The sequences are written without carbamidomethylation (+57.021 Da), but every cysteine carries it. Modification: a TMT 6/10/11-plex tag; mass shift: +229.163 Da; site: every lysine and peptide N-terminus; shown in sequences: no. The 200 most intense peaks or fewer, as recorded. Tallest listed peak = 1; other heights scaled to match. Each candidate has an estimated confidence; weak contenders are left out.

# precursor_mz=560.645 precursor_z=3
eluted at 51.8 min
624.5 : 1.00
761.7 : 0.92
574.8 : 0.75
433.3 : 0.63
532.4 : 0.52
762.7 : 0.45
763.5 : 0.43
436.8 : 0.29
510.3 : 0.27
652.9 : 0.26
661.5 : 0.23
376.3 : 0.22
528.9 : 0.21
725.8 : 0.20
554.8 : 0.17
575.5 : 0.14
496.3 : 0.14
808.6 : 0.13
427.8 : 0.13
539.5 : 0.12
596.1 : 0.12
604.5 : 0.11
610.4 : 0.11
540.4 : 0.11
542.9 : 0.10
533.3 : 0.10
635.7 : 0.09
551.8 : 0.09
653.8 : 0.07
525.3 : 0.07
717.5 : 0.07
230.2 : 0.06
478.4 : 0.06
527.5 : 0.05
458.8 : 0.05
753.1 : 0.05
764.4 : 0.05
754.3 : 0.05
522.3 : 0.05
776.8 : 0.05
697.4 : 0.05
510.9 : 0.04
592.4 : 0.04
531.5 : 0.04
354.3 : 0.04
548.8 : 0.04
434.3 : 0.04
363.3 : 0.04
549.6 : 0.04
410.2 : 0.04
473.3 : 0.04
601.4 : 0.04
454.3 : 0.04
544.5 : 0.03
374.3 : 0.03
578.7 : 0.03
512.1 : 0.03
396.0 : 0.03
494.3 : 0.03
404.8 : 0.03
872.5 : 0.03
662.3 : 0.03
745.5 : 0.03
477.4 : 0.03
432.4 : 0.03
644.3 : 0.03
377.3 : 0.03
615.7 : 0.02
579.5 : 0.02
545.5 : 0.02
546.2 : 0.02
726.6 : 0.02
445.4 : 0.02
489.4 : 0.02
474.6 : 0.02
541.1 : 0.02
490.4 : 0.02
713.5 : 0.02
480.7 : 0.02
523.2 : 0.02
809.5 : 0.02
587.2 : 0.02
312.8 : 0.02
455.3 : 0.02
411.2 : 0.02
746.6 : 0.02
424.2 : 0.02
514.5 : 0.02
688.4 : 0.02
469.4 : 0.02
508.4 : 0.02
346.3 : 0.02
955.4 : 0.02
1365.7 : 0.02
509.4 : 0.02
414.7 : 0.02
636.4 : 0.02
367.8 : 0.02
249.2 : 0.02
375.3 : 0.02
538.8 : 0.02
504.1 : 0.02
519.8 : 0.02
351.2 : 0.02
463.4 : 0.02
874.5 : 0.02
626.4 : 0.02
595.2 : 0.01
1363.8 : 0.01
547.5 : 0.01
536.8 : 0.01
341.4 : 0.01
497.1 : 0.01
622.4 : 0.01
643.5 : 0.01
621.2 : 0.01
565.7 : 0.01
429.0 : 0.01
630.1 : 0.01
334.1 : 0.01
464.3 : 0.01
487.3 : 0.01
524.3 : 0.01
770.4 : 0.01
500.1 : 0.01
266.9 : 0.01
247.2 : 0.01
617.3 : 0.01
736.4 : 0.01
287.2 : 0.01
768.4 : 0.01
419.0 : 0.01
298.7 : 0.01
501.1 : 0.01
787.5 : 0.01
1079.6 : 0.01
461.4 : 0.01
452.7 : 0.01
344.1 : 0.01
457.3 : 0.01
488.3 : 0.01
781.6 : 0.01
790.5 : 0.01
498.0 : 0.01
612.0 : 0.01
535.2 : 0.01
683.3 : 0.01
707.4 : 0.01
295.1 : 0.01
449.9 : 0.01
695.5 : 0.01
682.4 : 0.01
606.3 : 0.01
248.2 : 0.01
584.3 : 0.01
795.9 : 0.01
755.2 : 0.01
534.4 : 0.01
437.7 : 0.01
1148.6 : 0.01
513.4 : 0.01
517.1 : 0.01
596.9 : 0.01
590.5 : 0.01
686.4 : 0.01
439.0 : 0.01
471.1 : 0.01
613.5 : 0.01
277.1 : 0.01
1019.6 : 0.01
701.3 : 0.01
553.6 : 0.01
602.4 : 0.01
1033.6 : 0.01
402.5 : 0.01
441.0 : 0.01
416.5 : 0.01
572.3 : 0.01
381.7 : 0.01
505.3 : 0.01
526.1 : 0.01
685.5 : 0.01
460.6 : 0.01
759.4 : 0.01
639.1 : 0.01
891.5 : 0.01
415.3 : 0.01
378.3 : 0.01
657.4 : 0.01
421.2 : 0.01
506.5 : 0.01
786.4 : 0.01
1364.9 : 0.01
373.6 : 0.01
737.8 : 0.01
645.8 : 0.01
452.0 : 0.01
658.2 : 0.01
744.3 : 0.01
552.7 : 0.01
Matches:
1. SHAVTM[+15.9949]FEVGK - 99%
Formula: C69[13C]8H124N16[15N]2O21S; Theoretical neutral mass: 1678.9118 Da; Explained intensity: 46%; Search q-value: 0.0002; Organism: Homo sapiens; Residues the ladder does not order: S1-H2
Ions assigned: b_5^2+ (363.3) | y_1 (376.3) | y_1 M+1 (377.3) | y_5^2+ (404.8) | b_6-18^2+ (427.8) | y_2 (433.3) | y_2 M+1 (434.3) | b_6^2+ (436.8) | b_2 (454.3) | y_6^2+ (478.4) | b_7^2+ (510.3) | b_3 (525.3) | y_7^2+ (528.9) | y_3 (532.4) | y_3 M+1 (533.3) | precursor-18^3+ (554.8) | b_8^2+ (574.8) | b_4 or b_9^2+ (624.5) | b_10^2+ (652.9) | y_4 (661.5) | y_5 (808.6) | y_5 M+1 (809.5) | b_6 (872.5)

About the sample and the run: Organism of origin: Homo sapiens. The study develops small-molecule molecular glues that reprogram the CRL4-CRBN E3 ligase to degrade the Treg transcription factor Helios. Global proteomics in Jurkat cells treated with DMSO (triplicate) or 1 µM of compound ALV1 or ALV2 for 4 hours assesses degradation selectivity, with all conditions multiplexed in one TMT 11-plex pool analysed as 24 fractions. Sample details: run type: fraction series; strain: Jurkat; material: cells; health: T-cell acute lymphoblastic leukemia cell line; time: 4 hours; tmt channels: vehicle (DMSO) x3, ALV1 1 µM, ALV2 1 µM; fraction: 23. The enzyme used for digestion was trypsin. MS2 spectra: CID, acquired on Orbitrap Fusion Lumos. MS2 resolution: low (0.5 m/z tolerance).